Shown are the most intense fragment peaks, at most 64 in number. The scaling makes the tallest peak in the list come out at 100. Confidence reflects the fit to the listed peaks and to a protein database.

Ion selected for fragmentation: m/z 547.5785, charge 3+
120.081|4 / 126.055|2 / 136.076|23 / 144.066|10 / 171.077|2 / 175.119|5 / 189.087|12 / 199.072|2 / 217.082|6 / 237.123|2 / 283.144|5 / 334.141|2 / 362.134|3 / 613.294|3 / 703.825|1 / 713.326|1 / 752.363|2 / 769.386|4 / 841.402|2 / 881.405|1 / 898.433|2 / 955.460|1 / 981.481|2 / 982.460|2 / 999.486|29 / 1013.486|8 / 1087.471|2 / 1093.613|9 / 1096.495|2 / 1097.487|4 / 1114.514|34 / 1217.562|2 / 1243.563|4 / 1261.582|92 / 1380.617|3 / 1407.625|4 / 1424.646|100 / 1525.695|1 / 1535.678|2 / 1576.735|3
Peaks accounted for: 175.119 y1, 613.294 y5, 898.433 y7, 999.486 y8, 1114.514 y9, 1261.582 y10, 1424.646 y11, 1525.695 y12, 217.082 b2, 752.363 y6-NH3, 881.405 y7-NH3, 981.481 y8-H2O, 982.460 y8-NH3, 1096.495 y9-H2O, 1097.487 y9-NH3, 1243.563 y10-H2O, 1407.625 y11-NH3, 703.825 y11-H2O^2, 199.072 b2-H2O, 362.134 b3-H2O, 189.087 a2, 120.081 imm. F, 136.076 imm. Y
Assignment: DTYFDTERSSTYR
Estimated probability: 99%
Other possibilities: none found
PTMs: none; Monoisotopic mass: 1639.7114 Da; Precursor error: +1.4 ppm; Intensity explained: 85%; Bond coverage: 8 of 12; From protein: Beta-secretase 2 (BACE2, Q9Y5Z0); Protein positions: 127-139; Protein's organism: Homo sapiens; Neutral mass: 1639.714 Da; Order not fixed by the main ion series: E7-R8, S9-Y12

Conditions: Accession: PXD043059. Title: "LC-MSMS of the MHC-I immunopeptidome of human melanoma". Sample: Homo sapiens. The peptides were analyzed without enzymatic digestion. Data acquired on orbitrap.